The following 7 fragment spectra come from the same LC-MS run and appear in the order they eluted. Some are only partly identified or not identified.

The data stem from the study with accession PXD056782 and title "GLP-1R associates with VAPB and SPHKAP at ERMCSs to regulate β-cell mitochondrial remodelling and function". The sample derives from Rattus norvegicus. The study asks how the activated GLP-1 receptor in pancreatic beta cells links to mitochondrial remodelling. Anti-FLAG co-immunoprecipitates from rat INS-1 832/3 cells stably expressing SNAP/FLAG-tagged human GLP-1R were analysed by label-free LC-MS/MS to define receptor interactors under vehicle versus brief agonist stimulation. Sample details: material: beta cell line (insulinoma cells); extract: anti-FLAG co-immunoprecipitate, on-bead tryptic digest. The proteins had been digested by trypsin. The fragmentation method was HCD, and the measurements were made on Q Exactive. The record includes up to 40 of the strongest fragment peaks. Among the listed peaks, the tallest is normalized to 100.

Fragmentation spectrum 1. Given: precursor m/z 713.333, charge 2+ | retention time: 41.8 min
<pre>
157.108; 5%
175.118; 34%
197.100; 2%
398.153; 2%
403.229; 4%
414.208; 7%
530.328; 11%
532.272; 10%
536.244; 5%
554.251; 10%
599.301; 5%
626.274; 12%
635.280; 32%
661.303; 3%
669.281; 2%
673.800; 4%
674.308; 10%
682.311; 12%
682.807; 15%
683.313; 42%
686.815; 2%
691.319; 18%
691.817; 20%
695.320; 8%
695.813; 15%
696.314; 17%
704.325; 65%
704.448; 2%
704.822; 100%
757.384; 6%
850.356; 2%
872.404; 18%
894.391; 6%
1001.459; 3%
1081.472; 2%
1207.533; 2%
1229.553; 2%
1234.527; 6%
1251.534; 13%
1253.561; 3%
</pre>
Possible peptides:
1. RAGELTEDEVER with a sodium ion in place of a proton (+21.982 Da) (unlocalised), 90%
Peaks accounted for: 175.12 y1, 554.25 y4, 669.28 y5, 635.28 y11(2+), 414.21 b4, 757.38 b7, 872.40 b8, 1001.46 b9, 1251.53 b11, 626.27 b11(2+), 157.11 y1-H2O, 536.24 y4-H2O, 1234.53 b11-NH3, 704.33 precursor-H2O(2+), 704.82 precursor-NH3(2+)

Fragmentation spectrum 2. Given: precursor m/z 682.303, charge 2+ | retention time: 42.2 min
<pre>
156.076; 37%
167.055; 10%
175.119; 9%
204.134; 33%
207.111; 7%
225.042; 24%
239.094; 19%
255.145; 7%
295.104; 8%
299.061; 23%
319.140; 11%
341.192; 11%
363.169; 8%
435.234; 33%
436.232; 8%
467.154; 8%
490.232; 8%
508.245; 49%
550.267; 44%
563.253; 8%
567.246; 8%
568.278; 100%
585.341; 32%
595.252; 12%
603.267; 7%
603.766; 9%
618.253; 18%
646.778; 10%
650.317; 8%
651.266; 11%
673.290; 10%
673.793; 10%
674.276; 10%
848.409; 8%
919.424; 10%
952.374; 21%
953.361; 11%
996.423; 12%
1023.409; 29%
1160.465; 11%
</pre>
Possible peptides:
1. ASNGDAWVEAHGK with a sodium ion in place of a proton (+21.982 Da) (unlocalised), 90%
Peaks accounted for: 204.13 y2, 341.19 y3, 563.25 y5, 848.41 y7, 603.27 y11(2+), 646.78 y12(2+), 952.37 b9, 1023.41 b10, 1160.47 b11, 673.29 precursor-H2O(2+), 673.79 precursor-NH3(2+), 603.77 y11(2+) M+1

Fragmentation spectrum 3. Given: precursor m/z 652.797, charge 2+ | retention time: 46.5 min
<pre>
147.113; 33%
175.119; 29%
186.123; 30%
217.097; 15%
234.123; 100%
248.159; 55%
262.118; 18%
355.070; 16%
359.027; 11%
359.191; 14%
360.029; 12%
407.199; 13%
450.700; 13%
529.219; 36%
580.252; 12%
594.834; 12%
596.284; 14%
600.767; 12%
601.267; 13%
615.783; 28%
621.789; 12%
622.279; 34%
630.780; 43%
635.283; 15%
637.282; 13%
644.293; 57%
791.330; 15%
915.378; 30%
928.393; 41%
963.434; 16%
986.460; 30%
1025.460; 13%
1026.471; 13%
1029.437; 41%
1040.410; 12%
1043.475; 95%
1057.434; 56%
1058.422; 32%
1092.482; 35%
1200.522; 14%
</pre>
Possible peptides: unidentified

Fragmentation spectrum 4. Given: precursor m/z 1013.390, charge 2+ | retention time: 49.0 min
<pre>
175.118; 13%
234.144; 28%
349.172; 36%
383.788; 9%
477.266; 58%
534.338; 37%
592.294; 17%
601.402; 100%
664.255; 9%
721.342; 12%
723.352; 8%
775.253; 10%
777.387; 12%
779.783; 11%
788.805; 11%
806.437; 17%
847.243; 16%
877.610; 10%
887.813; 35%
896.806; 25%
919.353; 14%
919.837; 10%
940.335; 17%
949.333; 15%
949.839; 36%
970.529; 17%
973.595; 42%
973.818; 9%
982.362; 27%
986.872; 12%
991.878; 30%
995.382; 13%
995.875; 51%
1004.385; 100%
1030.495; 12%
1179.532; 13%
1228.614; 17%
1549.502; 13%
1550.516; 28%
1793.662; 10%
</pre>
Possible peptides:
1. TSFDENDSEELEDKDSK with a calcium ion in place of two protons (+37.947 Da) (unlocalised), 90%
Peaks accounted for: 234.14 y2, 349.17 y3, 477.27 y4, 592.29 y5, 721.34 y6, 1179.53 y10, 919.35 y15(2+), 847.24 b7, 1549.50 b13, 896.81 b15(2+), 940.34 b16(2+), 887.81 b15-H2O(2+), 1004.39 precursor-H2O(2+)

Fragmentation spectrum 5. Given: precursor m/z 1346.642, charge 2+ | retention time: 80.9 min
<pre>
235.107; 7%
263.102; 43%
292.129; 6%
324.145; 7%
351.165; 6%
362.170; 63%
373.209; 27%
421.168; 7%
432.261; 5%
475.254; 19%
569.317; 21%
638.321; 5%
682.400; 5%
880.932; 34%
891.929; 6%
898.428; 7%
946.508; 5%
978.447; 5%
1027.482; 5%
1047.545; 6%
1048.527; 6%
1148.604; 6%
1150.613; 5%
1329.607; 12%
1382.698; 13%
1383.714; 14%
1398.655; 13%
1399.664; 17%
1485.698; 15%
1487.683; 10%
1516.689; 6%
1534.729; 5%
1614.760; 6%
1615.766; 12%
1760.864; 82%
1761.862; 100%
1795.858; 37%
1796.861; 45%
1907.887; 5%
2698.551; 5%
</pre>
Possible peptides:
1. DFVIYQEPNVSPSHVTENNFPEK at M+2, 85%
2. another sequence or form, 15%
Mods: none
Explained intensity: 46%
Backbone bonds with an ion: 9 of 22
Peaks accounted for: 373.21 y3, 978.45 y8, 1398.66 y12, 1485.70 y13, 1795.86 y16, 898.43 y16(2+), 263.10 b2, 362.17 b3, 475.25 b4, 638.32 b5, 1907.89 y17-NH3, 1796.86 b16-NH3, 235.11 a2, 292.13 int. YQ, 421.17 int. YQE, 1399.66 y12 M+1

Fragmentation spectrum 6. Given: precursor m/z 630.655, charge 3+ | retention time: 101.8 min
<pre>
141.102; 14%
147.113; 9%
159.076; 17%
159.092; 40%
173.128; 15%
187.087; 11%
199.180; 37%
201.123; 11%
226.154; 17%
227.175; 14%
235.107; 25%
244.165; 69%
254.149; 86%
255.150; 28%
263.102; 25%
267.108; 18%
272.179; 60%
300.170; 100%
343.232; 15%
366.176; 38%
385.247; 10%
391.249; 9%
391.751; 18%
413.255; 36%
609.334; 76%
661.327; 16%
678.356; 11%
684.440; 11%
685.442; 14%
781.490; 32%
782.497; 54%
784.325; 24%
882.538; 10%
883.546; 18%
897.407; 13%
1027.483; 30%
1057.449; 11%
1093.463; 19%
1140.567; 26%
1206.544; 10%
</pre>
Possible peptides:
1. ASILWLIGEYC(diox)EHVPK, 85%
2. another sequence or form, 15%
Mods: dioxidation on C11
Explained intensity: 40%
Backbone bonds with an ion: 8 of 15
Peaks accounted for: 147.11 y1, 244.17 y2, 343.23 y3, 609.33 y5, 1093.46 y9, 1206.54 y10, 159.08 b2, 385.25 b4, 226.15 y2-H2O, 254.15 b3-H2O, 366.18 int. EHV, 413.26 int. ILW, 159.09 immonium W

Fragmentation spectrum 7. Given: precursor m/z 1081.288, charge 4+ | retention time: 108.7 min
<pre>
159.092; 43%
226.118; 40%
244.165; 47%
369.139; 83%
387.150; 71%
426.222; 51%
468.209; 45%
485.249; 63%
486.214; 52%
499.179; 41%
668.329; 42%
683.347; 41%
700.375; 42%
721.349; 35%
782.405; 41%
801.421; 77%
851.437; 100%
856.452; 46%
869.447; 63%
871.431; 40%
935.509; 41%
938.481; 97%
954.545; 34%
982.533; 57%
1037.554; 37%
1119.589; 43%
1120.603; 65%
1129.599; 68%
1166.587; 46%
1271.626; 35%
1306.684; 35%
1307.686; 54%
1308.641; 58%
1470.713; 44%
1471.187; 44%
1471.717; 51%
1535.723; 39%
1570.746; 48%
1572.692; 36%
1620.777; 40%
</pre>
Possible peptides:
1. EEQVISLGPQVAEGENVFGVCHIFASFNDTFVHVTDLSGK at M+2, 50%
2. EEQVISLGPQVAEGENVFGVCHIFASFN(deam)DTFVHVTDLSGK at M+1, 5%
3. another sequence or form, 45%
The 1 Da shift has two readings: isotope or deamidation.
Peaks accounted for, assuming the first: 1470.71 y27(2+), 1570.75 y29(2+), 387.15 b3, 486.21 b4, 856.45 b8, 938.48 y9-NH3, 369.14 b3-H2O, 468.21 b4-H2O, 668.33 b6-H2O, 782.41 b7-NH3, 485.25 int. TFVH